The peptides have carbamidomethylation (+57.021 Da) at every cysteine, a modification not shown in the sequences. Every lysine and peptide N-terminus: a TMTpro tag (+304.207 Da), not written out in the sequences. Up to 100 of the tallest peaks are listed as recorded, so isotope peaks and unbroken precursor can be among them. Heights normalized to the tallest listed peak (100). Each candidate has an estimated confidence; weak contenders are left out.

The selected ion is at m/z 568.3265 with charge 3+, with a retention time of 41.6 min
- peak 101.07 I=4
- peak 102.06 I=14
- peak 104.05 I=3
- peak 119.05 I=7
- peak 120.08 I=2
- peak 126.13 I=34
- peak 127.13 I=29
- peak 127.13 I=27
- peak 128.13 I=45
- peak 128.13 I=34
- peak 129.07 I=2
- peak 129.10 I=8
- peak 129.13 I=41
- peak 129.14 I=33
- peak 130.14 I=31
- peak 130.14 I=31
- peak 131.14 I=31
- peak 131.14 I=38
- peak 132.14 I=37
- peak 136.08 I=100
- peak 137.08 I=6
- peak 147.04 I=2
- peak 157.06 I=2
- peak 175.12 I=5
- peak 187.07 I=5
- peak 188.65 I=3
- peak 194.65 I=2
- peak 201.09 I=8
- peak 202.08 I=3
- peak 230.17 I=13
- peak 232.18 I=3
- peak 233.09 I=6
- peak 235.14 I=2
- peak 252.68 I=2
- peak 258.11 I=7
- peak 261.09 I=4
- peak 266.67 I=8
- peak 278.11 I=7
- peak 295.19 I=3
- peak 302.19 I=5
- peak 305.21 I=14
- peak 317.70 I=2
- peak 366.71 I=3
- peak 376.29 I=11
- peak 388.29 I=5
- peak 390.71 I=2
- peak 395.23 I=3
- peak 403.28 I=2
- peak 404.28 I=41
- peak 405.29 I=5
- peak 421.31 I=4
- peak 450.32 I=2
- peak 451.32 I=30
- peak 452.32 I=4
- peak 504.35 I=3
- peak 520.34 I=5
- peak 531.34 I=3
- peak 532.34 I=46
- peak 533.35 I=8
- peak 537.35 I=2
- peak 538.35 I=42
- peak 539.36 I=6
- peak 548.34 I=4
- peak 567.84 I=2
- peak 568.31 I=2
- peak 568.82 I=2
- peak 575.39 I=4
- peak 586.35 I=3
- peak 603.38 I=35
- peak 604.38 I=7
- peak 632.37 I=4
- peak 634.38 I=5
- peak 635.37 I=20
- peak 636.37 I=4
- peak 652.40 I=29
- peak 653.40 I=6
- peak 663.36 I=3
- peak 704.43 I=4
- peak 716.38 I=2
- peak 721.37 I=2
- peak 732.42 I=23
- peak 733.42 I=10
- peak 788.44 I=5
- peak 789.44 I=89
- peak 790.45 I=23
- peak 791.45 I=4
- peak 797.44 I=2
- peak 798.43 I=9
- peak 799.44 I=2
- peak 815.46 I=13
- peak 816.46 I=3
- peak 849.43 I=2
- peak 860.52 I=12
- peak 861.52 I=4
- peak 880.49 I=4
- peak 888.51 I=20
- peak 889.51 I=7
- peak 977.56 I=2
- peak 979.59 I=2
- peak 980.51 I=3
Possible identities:
#1 VQAEGVYNSK - 0.99
Modified residues: only the fixed ones
Precursor mass error: +1.8 ppm
Share of listed intensity explained: 88%
Backbone bonds with an ion: 9 of 9
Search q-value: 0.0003
Order not shown by the fragments: none
Annotation: 451.32 (y1), 538.35 (y2), 652.40 (y3), 815.46 (y4), 404.28 (b1), 532.34 (b2), 603.38 (b3), 732.42 (b4), 789.44 (b5), 888.51 (b6), 520.34 (y2-H2O), 634.38 (y3-H2O), 635.37 (y3-NH3), 317.70 (y3-H2O++), 797.44 (y4-H2O), 798.43 (y4-NH3), 586.35 (b3-NH3), 376.29 (a1), 504.35 (a2), 575.39 (a3), 704.43 (a4), 860.52 (a6), 187.07 (EG internal), 201.09 (AE internal), 202.08 (NS internal), 258.11 (AEG internal), 278.11 (YN internal), 101.07 (Imm-Q), 102.06 (Imm-E), 136.08 (Imm-Y), 305.21 (intact tag), 126.13 (tag reporter), 127.13 (tag reporter), 127.13 (tag reporter), 128.13 (tag reporter), 128.13 (tag reporter), 129.13 (tag reporter), 129.14 (tag reporter), 130.14 (tag reporter), 130.14 (tag reporter), 131.14 (tag reporter), 131.14 (tag reporter), 132.14 (tag reporter), 137.08 (Imm-Y isotope), 405.29 (b1 isotope), 452.32 (y1 isotope), 533.35 (b2 isotope), 539.36 (y2 isotope), 604.38 (b3 isotope), 636.37 (y3-NH3 isotope), 653.40 (y3 isotope), 733.42 (b4 isotope), 790.45 (b5 isotope), 791.45 (b5 2nd isotope), 799.44 (y4-NH3 isotope), 816.46 (y4 isotope), 861.52 (a6 isotope), 889.51 (b6 isotope)

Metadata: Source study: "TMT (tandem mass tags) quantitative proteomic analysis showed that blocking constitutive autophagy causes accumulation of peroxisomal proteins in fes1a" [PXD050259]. Species sampled: Arabidopsis thaliana. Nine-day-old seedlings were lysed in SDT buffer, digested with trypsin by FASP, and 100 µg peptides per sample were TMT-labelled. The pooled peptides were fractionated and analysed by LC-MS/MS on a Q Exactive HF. Experimental condition: material: seedlings; medium: MS solid medium. Digest: trypsin. Instrument: Q Exactive HF (fragmentation by HCD).